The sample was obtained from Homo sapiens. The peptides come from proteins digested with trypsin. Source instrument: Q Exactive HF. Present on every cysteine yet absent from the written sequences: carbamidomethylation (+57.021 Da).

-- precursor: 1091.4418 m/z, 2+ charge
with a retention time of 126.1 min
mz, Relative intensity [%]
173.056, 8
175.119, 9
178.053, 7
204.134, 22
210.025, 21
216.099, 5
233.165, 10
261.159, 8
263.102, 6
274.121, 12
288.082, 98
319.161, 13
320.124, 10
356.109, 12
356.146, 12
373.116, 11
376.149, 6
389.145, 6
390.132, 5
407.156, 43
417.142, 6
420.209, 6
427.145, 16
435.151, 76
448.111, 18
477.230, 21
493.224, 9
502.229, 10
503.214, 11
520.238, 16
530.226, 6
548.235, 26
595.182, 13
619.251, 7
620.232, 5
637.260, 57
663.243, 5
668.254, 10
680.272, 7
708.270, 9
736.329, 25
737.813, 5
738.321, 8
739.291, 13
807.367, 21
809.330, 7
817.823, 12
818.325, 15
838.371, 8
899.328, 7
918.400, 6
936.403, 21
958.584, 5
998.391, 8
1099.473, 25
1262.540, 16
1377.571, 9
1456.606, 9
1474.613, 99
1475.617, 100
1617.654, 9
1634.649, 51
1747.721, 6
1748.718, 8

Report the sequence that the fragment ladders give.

For precursor m/z 1091.4418 and charge 2+: neutral mass 2180.869 Da.

y ions read from the C-terminal end; the starting point is water plus a proton (19.018):
y2 204.134: +185.116 = a gap that could be G + K
y3 319.161: +115.027 = D
y4 420.209: +101.048 = T
y5 477.230: +57.021 = G
y6 637.260: +160.030 = C(+57.02)
y7 736.329: +99.069 = V
y8 807.367: +71.038 = A
y9 936.403: +129.036 = E
y10 1099.473: +163.070 = Y
y11 1262.540: +163.067 = Y
y12 1377.571: +115.031 = D
y13 1474.613: +97.042 = P
y14 1634.649: +160.036 = C(+57.02)
y15 1747.721: +113.072 = L/I
Taking the last y ion from MH+ leaves 434.16 = an unresolved gap

b ladder as read from the N-terminus, with a proton (1.007) as the base:
b2 173.056: +172.049 = a gap that could be D + G
b3 288.082: +115.026 = D
b4 435.151: +147.069 = F
b5 548.235: +113.084 = L/I
b6 708.270: +160.035 = C(+57.02)

These steps get as far as (172.049 Da)DFLCPDYYEAVCGTD(185.116 Da), leaving the gaps open. Each L may be isoleucine.

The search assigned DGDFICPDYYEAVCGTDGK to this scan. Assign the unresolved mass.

The gap of 172.049 is DG, calculated 172.048.
The gap of 185.116 is GK, calculated 185.116.
The whole peptide comes to 2180.867 Da, against 2180.869 measured.

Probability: 99%
Fragment matches: [(173.056, "b2"), (204.134, "y2"), (233.165, "internal FI-28"), (261.159, "internal FI"), (263.102, "internal DF"), (274.121, "internal IC"), (288.082, "b3"), (319.161, "y3"), (320.124, "internal GDF"), (373.116, "internal CPD"), (376.149, "internal PDY"), (407.156, "a4"), (417.142, "b4-18"), (420.209, "y4"), (435.151, "b4"), (477.230, "y5"), (520.238, "a5"), (530.226, "b5-18"), (548.235, "b5"), (619.251, "y6-18"), (620.232, "y6-17"), (637.260, "y6"), (668.254, "internal PDYYE"), (680.272, "a6"), (708.270, "b6"), (736.329, "y7"), (737.813, "y13(2+)"), (738.321, "y13(2+) M+1"), (739.291, "internal PDYYEA"), (807.367, "y8"), (817.823, "y14(2+)"), (818.325, "y14(2+) M+1"), (918.400, "y9-18"), (936.403, "y9"), (1099.473, "y10"), (1262.540, "y11"), (1377.571, "y12"), (1456.606, "y13-18"), (1474.613, "y13"), (1475.617, "y13 M+1"), (1634.649, "y14"), (1747.721, "y15"), (1748.718, "y15 M+1")]